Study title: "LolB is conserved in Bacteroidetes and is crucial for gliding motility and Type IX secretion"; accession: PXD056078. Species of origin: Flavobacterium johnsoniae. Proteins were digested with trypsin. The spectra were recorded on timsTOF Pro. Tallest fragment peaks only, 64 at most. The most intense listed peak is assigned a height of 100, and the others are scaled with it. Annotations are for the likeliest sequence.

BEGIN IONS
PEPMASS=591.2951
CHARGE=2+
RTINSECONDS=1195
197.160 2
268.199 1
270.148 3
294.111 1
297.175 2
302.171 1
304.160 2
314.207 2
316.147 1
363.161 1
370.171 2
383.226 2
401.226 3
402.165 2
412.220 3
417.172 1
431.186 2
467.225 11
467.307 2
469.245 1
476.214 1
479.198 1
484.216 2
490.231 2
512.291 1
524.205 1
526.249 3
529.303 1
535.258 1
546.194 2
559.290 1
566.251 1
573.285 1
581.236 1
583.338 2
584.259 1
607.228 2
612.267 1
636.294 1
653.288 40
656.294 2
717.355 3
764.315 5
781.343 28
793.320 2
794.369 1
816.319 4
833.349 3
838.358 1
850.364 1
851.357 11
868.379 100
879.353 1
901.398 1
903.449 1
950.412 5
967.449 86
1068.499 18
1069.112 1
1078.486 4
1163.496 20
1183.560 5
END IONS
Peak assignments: 304.160 (y2); 467.225 (y3); 653.288 (y5); 781.343 (y6); 868.379 (y7); 967.449 (y8); 1068.499 (y9); 314.207 (b3); 529.303 (b5); 764.315 (y6-NH3); 850.364 (y7-H2O); 851.357 (y7-NH3); 950.412 (y8-NH3); 383.226 (b4-H2O); 402.165 (internal SQAD)
Peptide: ITVSQADYER - 0.99
PTMs: none | Chemical formula: C50H80N14O19 | Monoisotopic mass: 1180.5724 Da | Error: +2.7 ppm | Intensity explained: 75%